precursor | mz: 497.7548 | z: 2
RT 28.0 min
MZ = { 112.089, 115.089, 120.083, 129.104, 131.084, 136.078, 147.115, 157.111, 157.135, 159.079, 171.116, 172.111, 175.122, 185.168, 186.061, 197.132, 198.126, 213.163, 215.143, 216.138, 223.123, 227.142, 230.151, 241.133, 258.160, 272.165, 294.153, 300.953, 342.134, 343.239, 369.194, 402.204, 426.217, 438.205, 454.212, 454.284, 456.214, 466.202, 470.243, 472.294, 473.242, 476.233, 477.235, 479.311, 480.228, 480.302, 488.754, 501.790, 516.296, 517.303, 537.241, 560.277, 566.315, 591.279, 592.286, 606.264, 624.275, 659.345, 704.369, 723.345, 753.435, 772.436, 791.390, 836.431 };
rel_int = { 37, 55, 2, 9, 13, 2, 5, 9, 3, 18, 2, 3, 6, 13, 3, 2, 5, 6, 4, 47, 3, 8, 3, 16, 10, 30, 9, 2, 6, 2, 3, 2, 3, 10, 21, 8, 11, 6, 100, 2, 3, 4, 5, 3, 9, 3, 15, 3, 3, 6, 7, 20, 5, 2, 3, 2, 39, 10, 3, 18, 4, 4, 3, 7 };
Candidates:
* SALVSAGDM(ox)K (high, 99%)
Modifications: oxidation on M9
Chemical formula: C40H71N11O16S
Protein match: Large ribosomal subunit protein bL35 (rpmI, A0A1D2KL98)
Protein positions: 47-56
Peak labels:
ion	m/z
y1-H2O	129.104
a2	131.084
y1	147.115
b2	159.079
y2-CH4SO	230.151
b3	272.165
y2	294.153
y4-CH4SO	402.204
y4	466.202
y5-CH4SO	473.242
precursor-H2O(2+)	488.754
y5	537.241
y6-CH4SO	560.277
y6-H2O	606.264
y6	624.275
y7-CH4SO	659.345
y7	723.345
y8-CH4SO	772.436
y8	836.431

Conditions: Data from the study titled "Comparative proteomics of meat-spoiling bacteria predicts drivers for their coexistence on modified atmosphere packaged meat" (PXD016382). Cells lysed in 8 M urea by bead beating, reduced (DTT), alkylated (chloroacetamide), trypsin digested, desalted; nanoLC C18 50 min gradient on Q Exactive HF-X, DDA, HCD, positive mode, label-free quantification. Sample conditions: material: bacterial cells; medium: meat simulation medium; time: exponential growth phase. The digestion used trypsin. Spectra from Q Exactive HF-X, fragmentation method HCD.